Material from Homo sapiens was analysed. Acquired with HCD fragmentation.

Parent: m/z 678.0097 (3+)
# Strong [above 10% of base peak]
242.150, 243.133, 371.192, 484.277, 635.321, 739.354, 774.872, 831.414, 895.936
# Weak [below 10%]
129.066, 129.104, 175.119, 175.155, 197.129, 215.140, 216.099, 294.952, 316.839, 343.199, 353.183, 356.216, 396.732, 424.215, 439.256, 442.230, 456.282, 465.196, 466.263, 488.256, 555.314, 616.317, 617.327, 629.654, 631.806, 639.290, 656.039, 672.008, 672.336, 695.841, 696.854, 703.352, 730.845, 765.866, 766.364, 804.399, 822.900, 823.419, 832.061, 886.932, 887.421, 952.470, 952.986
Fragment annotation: 175.12 is y1; 488.26 is y4; 616.32 is y5; 703.35 is y6; 804.40 is y7; 631.81 is y11^2+; 695.84 is y12^2+; 739.35 is y13^2+; 774.87 is y14^2+; 831.41 is y15^2+; 895.94 is y16^2+; 952.47 is y17^2+; 635.32 is y17^3+; 129.07 is b2; 242.15 is b3; 371.19 is b4; 484.28 is b5; 555.31 is b6; 730.85 is y13-NH3^2+; 765.87 is y14-H2O^2+; 766.36 is y14-NH3^2+; 822.90 is y15-NH3^2+; 886.93 is y16-H2O^2+; 887.42 is y16-NH3^2+; 353.18 is b4-H2O; 466.26 is b5-H2O; 343.20 is a4; 456.28 is a5; 672.01 is precursor-H2O^3+; 672.34 is precursor-NH3^3+; 215.14 is int. LE-CO; 216.10 is int. SQ; 243.13 is int. LE; 356.22 is int. LEL
Suggested sequence: GALELASQNTDKTSQNQAR
Assignment confidence: firm, 99%
Other contenders: -
PTMs: none
Formula: C81H138N28O33
Calculated mass: 2030.9981 Da
Precursor mass error: +4.5 ppm
From protein: Uncharacterized protein C19orf44 (C19orf44, Q9H6X5)
Residues: 138-156
Protein's organism: Homo sapiens